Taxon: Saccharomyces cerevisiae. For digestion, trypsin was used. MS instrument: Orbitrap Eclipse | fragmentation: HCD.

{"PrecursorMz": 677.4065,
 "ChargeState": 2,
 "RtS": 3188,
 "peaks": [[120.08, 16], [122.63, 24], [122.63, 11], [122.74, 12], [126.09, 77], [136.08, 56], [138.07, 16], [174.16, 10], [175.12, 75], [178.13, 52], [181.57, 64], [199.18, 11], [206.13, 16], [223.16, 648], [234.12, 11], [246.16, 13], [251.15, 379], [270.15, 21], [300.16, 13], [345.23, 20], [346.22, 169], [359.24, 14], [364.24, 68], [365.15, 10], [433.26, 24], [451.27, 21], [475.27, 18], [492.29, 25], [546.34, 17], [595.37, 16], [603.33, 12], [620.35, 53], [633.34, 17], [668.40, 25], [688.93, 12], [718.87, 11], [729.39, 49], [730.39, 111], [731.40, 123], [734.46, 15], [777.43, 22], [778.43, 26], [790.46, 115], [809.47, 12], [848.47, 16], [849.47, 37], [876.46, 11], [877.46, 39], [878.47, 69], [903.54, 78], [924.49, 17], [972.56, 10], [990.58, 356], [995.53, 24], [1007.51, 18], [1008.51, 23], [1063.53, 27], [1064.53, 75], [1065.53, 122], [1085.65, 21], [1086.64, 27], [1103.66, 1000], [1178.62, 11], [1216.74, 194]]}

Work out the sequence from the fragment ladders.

With a charge of 2+, the precursor at m/z 677.4065 amounts to 1352.798 Da as a neutral molecule.

y series read C-terminus first; origin at water plus a proton (19.018):
y1 175.12: +156.10 = R
y? 345.23: +170.11 = maybe A + V, or G + L/I; order not shown
y? 492.29: +147.06 = F
y? 620.35: +128.06 = Q
y? 790.46: +170.11 = maybe A + V, or G + L/I; order not shown
y? 903.54: +113.08 = L/I
y? 990.58: +87.04 = S
y? 1103.66: +113.08 = L/I
y? 1216.74: +113.08 = L/I
Going from the last y ion to the whole peptide (MH+): 137.07 = H

b ladder (N-terminus first), start = proton (1.007):
b2 251.15: +250.14 = maybe H + L/I; order not shown
b3 364.24: +113.09 = L/I
b4 451.27: +87.03 = S
b? 734.46: +283.19 = a gap, not read here

From these steps alone: HLLSL{170.11}QF{170.11}R. Each L may be isoleucine.

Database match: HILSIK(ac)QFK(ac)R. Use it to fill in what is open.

K(ac) weighs 170.106, for the gap of 170.11.
K(ac) weighs 170.106, for the gap of 170.11.
Peptide mass: 1352.793 Da (calculated).

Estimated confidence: 90%
Fragment assignments:
120.08,imm. F
126.09,imm. K(ac)-NH3
175.12,y1
223.16,a2
251.15,b2
345.23,y2
346.22,b3-H2O
364.24,b3
433.26,b4-H2O
451.27,b4
475.27,y3-NH3
492.29,y3
546.34,b5-H2O
603.33,y4-NH3
620.35,y4
668.40,precursor-H2O^2
734.46,b6
790.46,y5
903.54,y6
972.56,y7-H2O
990.58,y7
1085.65,y8-H2O
1086.64,y8-NH3
1103.66,y8
1216.74,y9